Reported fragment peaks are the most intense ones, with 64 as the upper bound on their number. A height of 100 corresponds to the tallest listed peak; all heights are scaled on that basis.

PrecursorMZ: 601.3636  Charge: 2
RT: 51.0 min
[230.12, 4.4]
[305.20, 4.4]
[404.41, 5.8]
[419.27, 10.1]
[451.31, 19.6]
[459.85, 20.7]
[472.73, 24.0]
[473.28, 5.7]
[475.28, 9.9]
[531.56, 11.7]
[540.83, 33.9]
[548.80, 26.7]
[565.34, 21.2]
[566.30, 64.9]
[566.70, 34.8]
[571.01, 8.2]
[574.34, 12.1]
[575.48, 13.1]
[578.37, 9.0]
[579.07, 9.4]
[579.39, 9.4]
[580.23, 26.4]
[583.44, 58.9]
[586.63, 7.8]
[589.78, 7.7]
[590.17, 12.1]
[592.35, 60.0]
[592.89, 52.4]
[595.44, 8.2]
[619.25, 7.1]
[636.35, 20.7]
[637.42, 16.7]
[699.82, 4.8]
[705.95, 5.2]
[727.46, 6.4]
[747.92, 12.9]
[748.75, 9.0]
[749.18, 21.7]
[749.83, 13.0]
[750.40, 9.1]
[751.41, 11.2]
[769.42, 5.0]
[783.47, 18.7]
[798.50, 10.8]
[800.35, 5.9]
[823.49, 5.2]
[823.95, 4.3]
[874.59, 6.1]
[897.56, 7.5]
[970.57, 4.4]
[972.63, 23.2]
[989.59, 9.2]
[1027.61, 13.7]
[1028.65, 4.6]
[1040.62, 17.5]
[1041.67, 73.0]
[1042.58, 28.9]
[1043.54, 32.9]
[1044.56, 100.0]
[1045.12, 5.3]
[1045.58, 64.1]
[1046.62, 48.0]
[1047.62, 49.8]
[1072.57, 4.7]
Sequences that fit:
* (+304.21)-VAPVEQVR (highly likely)
Elemental formula: C47[13C]7H93N13[15N]2O15 | Monoisotopic mass: 1200.7151 Da | Precursor mass error: -2.0 ppm | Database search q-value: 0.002 | From protein: Glutamate-1-semialdehyde 2,1-aminomutase (hemL, A0A291QDP8) | Protein positions: 68-75 | Species: Streptomyces formicae | Precursor neutral mass: 1200.713 Da
Fragment matches:
404.41 → b1
475.28 → b2
592.35 → p-H2O²⁺
727.46 → y6
798.50 → y7
800.35 → b5
1027.61 → b7
1028.65 → b7 iso1

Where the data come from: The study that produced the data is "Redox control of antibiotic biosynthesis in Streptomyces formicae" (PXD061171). Taxon: Streptomyces formicae. The digest was prepared with trypsin. Fragmentation by CID; spectra measured on Orbitrap Eclipse. The fragment scans are low resolution (about ±0.5 m/z).